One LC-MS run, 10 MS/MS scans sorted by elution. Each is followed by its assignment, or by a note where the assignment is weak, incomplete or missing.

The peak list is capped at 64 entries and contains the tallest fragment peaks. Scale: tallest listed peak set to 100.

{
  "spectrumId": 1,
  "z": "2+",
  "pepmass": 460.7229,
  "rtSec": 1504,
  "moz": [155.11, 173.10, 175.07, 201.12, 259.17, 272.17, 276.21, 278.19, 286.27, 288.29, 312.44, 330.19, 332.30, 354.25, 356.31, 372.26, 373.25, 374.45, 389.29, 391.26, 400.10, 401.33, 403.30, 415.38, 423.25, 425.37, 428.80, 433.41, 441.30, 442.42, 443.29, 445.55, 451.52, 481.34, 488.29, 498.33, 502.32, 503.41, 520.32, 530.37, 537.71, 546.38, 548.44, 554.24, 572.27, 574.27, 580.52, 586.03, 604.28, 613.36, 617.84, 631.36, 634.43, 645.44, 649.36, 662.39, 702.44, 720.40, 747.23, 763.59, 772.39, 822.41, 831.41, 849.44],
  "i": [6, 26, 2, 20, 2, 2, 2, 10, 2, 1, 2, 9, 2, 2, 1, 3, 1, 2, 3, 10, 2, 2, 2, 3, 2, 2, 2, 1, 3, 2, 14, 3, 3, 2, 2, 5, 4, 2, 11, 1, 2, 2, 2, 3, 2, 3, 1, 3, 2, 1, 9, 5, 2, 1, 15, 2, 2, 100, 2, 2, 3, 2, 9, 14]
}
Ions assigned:
mz,ion
278.19,y2+
391.26,y3+
520.32,y4+
649.36,y5+
720.40,y6+
849.44,y7+
425.37,y7++
201.12,b2+
272.17,b3+
631.36,y5-H2O+
831.41,y7-H2O+
173.10,a2+
Ranking:
#1 AEAEELMK (confidence 0.95)

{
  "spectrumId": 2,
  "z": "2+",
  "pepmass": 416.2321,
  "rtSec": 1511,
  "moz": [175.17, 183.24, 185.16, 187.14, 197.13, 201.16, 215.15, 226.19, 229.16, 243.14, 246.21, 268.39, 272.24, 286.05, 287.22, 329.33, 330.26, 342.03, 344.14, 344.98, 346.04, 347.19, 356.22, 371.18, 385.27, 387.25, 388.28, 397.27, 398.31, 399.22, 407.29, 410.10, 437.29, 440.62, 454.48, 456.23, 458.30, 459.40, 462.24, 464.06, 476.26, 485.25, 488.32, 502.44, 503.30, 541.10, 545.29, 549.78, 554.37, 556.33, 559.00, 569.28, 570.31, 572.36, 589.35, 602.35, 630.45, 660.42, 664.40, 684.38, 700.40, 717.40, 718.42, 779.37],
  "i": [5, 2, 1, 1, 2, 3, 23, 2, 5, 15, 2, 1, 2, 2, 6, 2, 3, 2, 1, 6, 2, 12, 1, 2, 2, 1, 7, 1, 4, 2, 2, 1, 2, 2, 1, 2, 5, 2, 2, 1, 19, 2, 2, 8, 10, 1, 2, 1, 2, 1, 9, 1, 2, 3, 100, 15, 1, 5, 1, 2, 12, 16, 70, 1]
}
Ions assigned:
mz,ion
175.17,y1+
246.21,y2+
347.19,y3+
476.26,y4+
589.35,y5+
718.42,y6+
243.14,b2+
229.16,y2-NH3+
330.26,y3-NH3+
458.30,y4-H2O+
572.36,y5-NH3+
700.40,y6-H2O+
215.15,a2+
459.40,y4-H2O+ isotope
Ranking:
#1 IELETAR (confidence 0.95)

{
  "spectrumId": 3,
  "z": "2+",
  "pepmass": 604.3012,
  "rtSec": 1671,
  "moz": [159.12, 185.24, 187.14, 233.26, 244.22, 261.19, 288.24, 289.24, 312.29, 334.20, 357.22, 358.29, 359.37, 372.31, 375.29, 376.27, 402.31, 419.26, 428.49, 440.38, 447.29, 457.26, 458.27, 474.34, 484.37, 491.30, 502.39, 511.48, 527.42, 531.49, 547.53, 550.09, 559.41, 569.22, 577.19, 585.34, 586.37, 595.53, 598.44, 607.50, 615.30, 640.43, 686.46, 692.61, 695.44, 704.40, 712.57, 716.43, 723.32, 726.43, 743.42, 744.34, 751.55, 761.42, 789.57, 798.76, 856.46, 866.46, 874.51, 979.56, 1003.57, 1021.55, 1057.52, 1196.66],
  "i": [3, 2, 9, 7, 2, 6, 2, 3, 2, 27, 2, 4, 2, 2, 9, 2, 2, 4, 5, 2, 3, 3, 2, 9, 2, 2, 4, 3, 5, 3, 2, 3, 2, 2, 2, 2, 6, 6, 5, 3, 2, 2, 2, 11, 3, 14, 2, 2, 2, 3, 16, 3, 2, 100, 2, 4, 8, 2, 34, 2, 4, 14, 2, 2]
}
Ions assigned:
mz,ion
261.19,y2+
375.29,y3+
474.34,y4+
704.40,y6+
761.42,y7+
874.51,y8+
1021.55,y9+
511.48,y9++
187.14,b2+
334.20,b3+
447.29,b4+
244.22,y2-NH3+
358.29,y3-NH3+
457.26,y4-NH3+
585.34,y5-H2O+
586.37,y5-NH3+
743.42,y7-H2O+
856.46,y8-H2O+
1003.57,y9-H2O+
159.12,a2+
419.26,a4+
595.53,precursor-H2O++
376.27,y3+ isotope
Ranking:
#1 GEFLGTEVNNK (confidence 0.98)

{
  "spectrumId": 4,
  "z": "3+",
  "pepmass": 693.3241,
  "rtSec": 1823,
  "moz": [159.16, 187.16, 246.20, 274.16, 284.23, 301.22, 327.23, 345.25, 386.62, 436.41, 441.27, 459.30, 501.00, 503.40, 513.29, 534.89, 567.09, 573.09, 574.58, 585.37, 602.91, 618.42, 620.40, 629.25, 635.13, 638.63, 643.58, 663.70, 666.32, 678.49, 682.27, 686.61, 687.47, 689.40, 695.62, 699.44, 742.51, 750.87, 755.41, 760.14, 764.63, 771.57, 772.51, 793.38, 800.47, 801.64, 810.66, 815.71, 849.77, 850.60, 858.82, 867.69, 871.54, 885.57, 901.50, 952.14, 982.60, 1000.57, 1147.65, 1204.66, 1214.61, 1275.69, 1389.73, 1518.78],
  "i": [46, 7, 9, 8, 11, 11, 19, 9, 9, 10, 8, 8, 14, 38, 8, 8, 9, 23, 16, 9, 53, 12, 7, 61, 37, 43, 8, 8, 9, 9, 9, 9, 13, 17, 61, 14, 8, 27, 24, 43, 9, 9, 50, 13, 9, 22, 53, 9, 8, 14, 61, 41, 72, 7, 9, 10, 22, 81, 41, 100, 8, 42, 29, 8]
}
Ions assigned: -
Ranking: no peptide assigned

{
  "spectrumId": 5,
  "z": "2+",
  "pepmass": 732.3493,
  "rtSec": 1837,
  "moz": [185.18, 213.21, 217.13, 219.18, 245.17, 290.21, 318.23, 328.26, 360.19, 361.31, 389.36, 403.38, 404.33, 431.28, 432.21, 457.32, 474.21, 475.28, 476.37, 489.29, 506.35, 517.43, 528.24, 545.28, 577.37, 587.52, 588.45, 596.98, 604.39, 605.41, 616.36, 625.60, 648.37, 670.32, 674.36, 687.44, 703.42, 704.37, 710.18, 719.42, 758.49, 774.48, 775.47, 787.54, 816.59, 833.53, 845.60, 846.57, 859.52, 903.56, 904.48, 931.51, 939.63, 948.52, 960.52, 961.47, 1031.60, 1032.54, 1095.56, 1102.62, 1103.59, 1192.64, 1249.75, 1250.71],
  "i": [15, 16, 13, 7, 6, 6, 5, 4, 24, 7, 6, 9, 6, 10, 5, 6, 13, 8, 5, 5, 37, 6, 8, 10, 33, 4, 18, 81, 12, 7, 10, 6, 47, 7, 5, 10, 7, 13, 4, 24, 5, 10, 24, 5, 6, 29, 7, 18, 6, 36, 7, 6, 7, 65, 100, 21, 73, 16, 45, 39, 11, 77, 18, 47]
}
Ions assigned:
mz,ion
506.35,y4+
577.37,y5+
648.37,y6+
719.42,y7+
360.19,y7++
833.53,y8+
948.52,y9+
1095.56,y10+
1192.64,y11+
596.98,y11++
489.29,y4-NH3+
931.51,y9-NH3+
859.52,a9+
Ranking:
#1 GDVPFDNAAAPYAR (confidence 0.99)

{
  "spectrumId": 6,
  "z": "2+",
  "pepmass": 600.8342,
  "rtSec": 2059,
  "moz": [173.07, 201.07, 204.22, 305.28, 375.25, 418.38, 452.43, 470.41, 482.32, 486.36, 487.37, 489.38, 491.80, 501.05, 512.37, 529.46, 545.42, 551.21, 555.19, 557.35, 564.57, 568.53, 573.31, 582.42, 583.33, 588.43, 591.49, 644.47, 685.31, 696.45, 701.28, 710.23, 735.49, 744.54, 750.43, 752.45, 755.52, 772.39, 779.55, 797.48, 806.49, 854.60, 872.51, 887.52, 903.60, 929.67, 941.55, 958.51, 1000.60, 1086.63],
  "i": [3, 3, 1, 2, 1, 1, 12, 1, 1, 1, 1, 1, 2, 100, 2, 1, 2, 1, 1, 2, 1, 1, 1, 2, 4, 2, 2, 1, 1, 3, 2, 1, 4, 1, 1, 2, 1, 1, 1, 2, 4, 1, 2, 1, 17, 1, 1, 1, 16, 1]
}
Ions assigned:
mz,ion
588.43,y6+
735.49,y7+
806.49,y8+
903.60,y9+
452.43,y9++
1000.60,y10+
501.05,y10++
201.07,b2+
173.07,a2+
Ranking:
#1 AEPPAFVALTGK (confidence 0.98)

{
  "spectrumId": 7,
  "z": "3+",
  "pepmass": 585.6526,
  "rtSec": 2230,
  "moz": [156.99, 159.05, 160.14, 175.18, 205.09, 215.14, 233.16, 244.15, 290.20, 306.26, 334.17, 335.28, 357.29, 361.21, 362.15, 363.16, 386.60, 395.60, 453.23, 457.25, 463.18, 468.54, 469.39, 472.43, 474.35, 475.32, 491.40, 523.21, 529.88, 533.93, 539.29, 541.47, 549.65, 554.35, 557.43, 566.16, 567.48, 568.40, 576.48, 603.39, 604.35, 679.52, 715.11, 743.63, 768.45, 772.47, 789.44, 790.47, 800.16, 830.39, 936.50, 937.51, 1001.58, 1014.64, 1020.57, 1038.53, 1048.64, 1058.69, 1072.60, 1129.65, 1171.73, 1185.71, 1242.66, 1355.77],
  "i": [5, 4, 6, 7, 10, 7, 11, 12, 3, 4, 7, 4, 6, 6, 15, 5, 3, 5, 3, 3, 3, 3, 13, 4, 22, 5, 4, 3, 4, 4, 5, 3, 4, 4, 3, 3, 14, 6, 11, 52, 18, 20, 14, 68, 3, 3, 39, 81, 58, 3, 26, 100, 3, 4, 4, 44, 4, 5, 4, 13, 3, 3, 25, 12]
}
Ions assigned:
mz,ion
244.15,y2+
357.29,y3+
472.43,y4+
830.39,y7+
1058.69,y9+
529.88,y9++
1171.73,y10+
679.52,y11++
715.11,y12++
743.63,y13++
800.16,y14++
156.99,b2+
463.18,b9++
541.47,b10++
159.05,imm. W
Ranking:
#1 GVLGAWILDRSDDLPK (confidence 0.99)

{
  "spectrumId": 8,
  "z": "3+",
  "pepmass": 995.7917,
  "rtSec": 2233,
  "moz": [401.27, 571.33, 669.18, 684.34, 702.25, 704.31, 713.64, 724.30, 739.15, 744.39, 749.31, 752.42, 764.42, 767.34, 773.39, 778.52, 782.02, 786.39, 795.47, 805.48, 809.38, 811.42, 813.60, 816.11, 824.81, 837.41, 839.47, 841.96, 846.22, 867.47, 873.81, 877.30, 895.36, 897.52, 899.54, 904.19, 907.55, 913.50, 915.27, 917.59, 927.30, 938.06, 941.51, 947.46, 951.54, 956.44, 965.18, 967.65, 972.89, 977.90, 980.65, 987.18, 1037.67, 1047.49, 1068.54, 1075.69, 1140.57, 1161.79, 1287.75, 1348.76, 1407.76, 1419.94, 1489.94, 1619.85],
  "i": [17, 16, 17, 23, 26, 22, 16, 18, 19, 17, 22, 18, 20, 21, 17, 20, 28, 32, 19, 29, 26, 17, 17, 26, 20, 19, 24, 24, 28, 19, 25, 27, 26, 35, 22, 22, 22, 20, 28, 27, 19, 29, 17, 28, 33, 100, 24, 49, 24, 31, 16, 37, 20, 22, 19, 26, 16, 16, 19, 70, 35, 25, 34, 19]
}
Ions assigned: -
Ranking: none found

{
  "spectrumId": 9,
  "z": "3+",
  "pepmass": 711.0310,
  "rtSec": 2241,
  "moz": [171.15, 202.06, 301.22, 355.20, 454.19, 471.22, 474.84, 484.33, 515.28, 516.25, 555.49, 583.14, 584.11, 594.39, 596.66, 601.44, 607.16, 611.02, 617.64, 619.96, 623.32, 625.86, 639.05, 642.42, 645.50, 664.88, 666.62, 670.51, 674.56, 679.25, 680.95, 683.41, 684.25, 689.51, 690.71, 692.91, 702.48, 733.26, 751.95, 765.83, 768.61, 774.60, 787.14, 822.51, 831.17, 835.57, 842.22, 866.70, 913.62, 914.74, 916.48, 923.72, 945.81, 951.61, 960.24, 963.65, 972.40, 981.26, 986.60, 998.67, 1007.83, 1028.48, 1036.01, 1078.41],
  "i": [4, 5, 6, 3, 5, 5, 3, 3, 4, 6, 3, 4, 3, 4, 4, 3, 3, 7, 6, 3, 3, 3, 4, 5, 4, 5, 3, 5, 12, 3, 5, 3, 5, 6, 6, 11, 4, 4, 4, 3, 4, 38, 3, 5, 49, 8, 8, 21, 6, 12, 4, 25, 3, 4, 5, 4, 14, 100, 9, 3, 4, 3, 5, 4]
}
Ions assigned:
mz,ion
516.25,y4+
835.57,y7+
1078.41,y9+
674.56,y11++
774.60,y13++
831.17,y14++
866.70,y15++
923.72,y16++
981.26,y17++
171.15,b2+
471.22,b5+
914.74,y16-H2O++
454.19,b5-NH3+
972.40,y17-H2O++ or y17-NH3++
Ranking:
#1 AVDNALEALRDQGFDEVLR (confidence 0.98)

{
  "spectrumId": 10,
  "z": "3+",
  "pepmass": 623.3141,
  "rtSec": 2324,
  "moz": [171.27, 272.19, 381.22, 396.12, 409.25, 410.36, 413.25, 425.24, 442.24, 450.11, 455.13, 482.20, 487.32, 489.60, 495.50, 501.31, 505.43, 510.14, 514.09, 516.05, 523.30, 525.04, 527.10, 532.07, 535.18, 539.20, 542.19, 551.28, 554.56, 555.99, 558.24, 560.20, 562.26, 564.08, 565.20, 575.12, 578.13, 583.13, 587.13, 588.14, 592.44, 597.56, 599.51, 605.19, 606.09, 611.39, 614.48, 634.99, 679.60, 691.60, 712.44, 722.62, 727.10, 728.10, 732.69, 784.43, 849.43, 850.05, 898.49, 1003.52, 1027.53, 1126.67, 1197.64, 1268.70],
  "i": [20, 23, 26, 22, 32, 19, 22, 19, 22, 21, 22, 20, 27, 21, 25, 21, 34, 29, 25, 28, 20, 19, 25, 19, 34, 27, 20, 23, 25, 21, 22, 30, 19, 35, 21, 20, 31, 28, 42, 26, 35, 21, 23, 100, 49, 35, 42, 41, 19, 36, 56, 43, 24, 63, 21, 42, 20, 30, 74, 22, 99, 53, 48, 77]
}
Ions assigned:
mz,ion
272.19,y2+
409.25,y3+
611.39,y5+
712.44,y6+
898.49,y7+
1027.53,y8+
1126.67,y9+
564.08,y9++
1197.64,y10+
599.51,y10++
1268.70,y11+
634.99,y11++
691.60,y12++
727.10,y13++
849.43,y15++
171.27,b2+
487.32,b5+
523.30,y4-NH3+ or y14+++
Ranking:
#1 AVMNAIAAVEWTAMHPR (confidence 0.99)

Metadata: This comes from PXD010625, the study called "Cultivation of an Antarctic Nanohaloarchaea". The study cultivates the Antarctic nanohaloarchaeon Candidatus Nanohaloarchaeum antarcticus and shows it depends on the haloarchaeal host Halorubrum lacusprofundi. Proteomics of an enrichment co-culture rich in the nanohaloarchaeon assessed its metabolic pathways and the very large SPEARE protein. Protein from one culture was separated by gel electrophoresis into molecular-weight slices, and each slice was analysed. Recorded for this sample: run type: fraction series; organism: Candidatus Nanohaloarchaeum antarcticus with Halorubrum lacusprofundi (enrichment co-culture); material: cells (whole cell protein extract); extract: SDS-PAGE gel slice, in-gel trypsin digest; fraction: gel slice 95-175 kDa. The proteins underwent trypsin digestion. Tandem mass spectra were obtained on Orbitrap Fusion Lumos. Fragment tolerance: 0.5 m/z.